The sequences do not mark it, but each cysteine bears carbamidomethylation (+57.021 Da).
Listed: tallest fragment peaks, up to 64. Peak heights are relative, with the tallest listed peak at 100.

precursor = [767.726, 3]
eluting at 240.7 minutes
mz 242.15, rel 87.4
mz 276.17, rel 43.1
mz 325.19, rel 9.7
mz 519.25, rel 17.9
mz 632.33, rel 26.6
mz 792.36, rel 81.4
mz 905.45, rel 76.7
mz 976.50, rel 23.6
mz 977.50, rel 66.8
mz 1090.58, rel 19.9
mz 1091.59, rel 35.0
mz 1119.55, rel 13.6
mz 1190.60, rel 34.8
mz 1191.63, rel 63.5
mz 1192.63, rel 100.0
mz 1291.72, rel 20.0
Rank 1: GLLSWLQAQNADVICLQDTR (confidence 0.90)
Mods: only the fixed ones
Matched intensity: 53%
Cleavages seen: 7 of 19
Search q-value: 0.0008
Source protein: Catabolite repression control protein (PP_5292, Q88C91)
Order not fixed by the main ion series: G1-N10, D12-V13, Q17-D18, T19-R20
Peaks accounted for: {"242.15": "int LQ", "276.17": "y2", "519.25": "y4", "632.33": "y5", "792.36": "y6", "905.45": "y7", "1119.55": "y9", "1190.60": "y10"}

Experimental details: The biological source of the sample is Pseudomonas putida KT2440. Sample conditions: strain: PaW85 (KT2440 isogenic); material: whole cells; genotype: truA deletion; medium: M9 glucose + casamino acids; time: mid-log phase. Digest: trypsin. Spectrometer: LTQ Orbitrap XL.